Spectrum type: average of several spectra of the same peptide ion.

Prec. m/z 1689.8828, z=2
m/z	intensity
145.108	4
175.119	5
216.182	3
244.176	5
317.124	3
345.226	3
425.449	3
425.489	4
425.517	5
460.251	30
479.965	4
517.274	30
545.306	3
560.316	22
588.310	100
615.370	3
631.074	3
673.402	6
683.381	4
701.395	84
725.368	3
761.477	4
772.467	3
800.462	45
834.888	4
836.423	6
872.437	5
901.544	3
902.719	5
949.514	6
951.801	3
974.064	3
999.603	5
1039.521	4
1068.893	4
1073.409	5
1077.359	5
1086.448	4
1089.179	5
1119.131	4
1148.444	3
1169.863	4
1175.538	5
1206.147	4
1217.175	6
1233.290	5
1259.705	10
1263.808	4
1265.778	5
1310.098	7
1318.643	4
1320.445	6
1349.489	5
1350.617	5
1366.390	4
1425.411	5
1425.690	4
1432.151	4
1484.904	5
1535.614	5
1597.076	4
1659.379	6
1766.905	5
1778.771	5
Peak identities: tag ion (145.108), y1 (175.119), a1 (216.182), b1 (244.176), GVC(+57.02) internal (317.124), b2 (345.226), b3 (460.251), b4 (517.274), y5 (545.306), a5 (560.316), b5 (588.310), a6 (673.402), b6-H2O (683.381), b6 (701.395), a7 (772.467), b7 (800.462), y7 (836.423), y8 (949.514)
Rank 1: (+144.10)-VTDGALVVVDTIEGVC(+57.02)VQTETVLYQALGER, probability 0.90
Elemental formula: C144[13C]3H244N37[15N]O50S
Calculated monoisotopic mass: 3377.7510 Da

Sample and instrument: The analysed material came from Plasmodium falciparum. The data were collected using HCD fragmentation.